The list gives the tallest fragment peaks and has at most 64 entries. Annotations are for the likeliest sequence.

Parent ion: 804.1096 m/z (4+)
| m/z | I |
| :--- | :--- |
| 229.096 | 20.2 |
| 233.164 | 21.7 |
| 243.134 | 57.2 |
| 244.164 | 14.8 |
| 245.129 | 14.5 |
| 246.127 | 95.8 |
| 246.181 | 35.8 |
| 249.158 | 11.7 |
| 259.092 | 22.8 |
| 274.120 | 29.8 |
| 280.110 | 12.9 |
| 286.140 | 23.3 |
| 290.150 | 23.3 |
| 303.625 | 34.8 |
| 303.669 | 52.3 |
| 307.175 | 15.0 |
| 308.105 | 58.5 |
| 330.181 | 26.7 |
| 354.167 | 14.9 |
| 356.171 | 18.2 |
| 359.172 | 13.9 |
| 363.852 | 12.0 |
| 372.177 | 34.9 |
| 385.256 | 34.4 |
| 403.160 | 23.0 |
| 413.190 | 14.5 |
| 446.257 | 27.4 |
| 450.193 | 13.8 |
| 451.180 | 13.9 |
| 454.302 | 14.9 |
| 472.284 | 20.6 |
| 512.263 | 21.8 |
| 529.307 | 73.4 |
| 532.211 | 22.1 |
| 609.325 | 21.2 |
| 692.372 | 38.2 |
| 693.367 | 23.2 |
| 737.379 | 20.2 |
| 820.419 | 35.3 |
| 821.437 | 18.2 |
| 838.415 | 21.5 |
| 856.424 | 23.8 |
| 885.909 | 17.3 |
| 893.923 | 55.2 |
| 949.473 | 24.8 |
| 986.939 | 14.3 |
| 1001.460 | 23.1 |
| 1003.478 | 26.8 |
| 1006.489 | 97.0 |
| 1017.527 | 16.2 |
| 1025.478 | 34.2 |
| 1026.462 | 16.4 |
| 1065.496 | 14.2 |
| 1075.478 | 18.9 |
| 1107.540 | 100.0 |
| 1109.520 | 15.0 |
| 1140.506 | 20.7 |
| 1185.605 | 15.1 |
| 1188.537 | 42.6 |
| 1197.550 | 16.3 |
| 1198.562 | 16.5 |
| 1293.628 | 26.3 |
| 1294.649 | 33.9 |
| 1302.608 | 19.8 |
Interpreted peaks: {"893.923": "y14^2", "1188.537": "y9", "246.181": "y2", "1025.478": "y8", "446.257": "y4", "290.150": "b3", "1001.460": "y16^2", "609.325": "y5", "1140.506": "y18^2", "737.379": "y6"}
Leading candidate: AAFC[+57.0215]LEELM[+15.9949]MTNPHNHLYC[+57.0215]QQYAEVK
Estimated probability: 0.45
Competing matches: AAFC[+57.0215]LEELMM[+15.9949]TNPHNHLYC[+57.0215]QQYAEVK (0.45)
Protein match: ER membrane protein complex subunit 2 (EMC2, Q15006)
Residues: 174-199

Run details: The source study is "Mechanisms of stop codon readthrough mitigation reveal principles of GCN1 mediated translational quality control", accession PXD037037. The study's record names Caenorhabditis elegans and Homo sapiens. Enzymatic digestion was performed using trypsin. Instrument = Q Exactive HF; fragmentation = HCD.